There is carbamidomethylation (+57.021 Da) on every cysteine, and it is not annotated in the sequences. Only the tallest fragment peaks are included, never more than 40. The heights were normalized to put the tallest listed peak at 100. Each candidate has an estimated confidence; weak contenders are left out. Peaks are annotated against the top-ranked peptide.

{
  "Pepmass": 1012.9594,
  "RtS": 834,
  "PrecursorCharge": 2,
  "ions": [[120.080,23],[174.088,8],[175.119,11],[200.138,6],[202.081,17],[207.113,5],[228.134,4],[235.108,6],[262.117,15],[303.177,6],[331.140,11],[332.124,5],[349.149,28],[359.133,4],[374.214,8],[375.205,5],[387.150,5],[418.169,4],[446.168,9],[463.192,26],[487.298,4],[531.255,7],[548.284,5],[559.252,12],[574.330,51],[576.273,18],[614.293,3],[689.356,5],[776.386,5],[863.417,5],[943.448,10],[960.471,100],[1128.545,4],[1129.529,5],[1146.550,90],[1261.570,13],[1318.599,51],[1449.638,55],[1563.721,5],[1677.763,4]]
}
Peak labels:
- 175.12: y_1+
- 303.18: y_2+
- 374.21: y_3+
- 487.30: y_4+
- 574.33: y_5+
- 689.36: y_6+
- 776.39: y_7+
- 863.42: y_8+
- 960.47: y_9+
- 1146.55: y_10+
- 1261.57: y_11+
- 1318.60: y_12+
- 1449.64: y_13+
- 202.08: b_2+
- 349.15: b_3+
- 463.19: b_4+
- 576.27: b_5+
- 943.45: y_9-NH3+
- 1128.55: y_10-H2O+
- 1129.53: y_10-NH3+
- 331.14: b_3-H2O+
- 332.12: b_3-NH3+
- 446.17: b_4-NH3+
- 559.25: b_5-NH3+
- 174.09: a_2+
- 548.28: a_5+
- 200.14: NI-CO internal
- 207.11: SF-CO internal
- 228.13: NI internal
- 235.11: SF internal
- 262.12: FN internal
- 359.13: GDW internal
- 387.15: PSSD internal
- 120.08: imm. F
Candidate: NSFNIMGDWPSSDSLAQR
How sure: confident, 99%
Also possible: none found
Mods: none | Calculated mass: 2023.9058 Da | Share of listed intensity explained: 96% | Cleavages seen: 16 of 17 | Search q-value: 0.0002 | Neutral mass: 2023.904 Da | Residues whose order the peaks leave open: N1-S2

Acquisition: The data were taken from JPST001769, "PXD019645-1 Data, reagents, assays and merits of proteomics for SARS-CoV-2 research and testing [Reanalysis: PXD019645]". Protease used: trypsin. The instrument used was Orbitrap Fusion Lumos.